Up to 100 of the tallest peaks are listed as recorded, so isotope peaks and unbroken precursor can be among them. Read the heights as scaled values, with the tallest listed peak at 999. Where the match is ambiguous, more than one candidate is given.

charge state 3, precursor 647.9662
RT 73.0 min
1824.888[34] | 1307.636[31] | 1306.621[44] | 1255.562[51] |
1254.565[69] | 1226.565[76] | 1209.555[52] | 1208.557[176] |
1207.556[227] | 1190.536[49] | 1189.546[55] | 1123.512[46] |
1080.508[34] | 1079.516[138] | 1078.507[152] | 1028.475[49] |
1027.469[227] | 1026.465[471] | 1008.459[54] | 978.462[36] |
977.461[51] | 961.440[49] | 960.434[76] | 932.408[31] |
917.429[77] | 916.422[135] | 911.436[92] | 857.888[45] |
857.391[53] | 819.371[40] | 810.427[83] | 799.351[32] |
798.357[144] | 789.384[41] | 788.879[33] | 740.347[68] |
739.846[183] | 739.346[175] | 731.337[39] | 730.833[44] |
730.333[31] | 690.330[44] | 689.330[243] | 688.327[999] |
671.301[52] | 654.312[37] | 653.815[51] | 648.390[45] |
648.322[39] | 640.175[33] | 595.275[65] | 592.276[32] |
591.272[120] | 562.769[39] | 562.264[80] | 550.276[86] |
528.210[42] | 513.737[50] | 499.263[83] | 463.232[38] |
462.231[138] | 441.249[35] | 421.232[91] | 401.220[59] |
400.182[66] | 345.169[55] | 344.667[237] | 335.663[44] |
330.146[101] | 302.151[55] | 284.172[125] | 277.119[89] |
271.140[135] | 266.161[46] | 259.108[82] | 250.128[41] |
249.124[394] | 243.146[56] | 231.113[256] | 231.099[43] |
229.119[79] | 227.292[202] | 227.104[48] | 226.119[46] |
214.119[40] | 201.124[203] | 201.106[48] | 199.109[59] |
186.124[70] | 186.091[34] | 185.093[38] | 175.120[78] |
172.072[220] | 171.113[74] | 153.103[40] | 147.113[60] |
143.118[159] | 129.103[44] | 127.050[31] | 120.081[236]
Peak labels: y1 at 175.120, y4 at 462.231, y5 at 591.272, y6 at 688.327, y6(2+) at 344.667, y7 at 819.371, y8 at 916.422, y14(2+) at 857.391, b2 at 229.119, b4 at 499.263, b7 at 911.436, b8 at 1026.465, b8(2+) at 513.737, b9 at 1123.512, b9(2+) at 562.264, b10 at 1254.565, y6-NH3 at 671.301, y6-H2O(2+) at 335.663, b8-H2O at 1008.459, a2 at 201.124, a10 at 1226.565, internal-PWED at 528.210, y6(2+) isotope at 345.169, y4 isotope at 463.232, b9(2+) isotope at 562.769, y5 isotope at 592.276, y6 isotope at 689.330, y6 2nd isotope at 690.330, y14(2+) isotope at 857.888, y8 isotope at 917.429, b8 isotope at 1027.469, b8 2nd isotope at 1028.475, b10 isotope at 1255.562
First choice: DLNRPWEDPMPETGER (0.99)
Modified residues: none; Calculated monoisotopic mass: 1940.8687 Da; Precursor mass error: +4.2 ppm; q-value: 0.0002; Residues the ladder does not order: D1-L2, N3-R4, P5-E7, T13-E15

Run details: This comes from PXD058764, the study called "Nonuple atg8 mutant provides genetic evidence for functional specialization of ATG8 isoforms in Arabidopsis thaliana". The sample comes from Arabidopsis thaliana. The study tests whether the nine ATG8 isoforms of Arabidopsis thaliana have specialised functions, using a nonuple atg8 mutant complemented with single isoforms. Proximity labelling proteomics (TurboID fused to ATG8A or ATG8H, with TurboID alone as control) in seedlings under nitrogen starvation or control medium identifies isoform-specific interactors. Experimental condition: strain: Col-0; material: seedlings, 7-day-old; extract: streptavidin pull-down of biotinylated proteins, on-bead trypsin digest. Enzyme used for proteolysis: trypsin. The measurements used Orbitrap Exploris 480 as the mass spectrometer and HCD for fragmentation.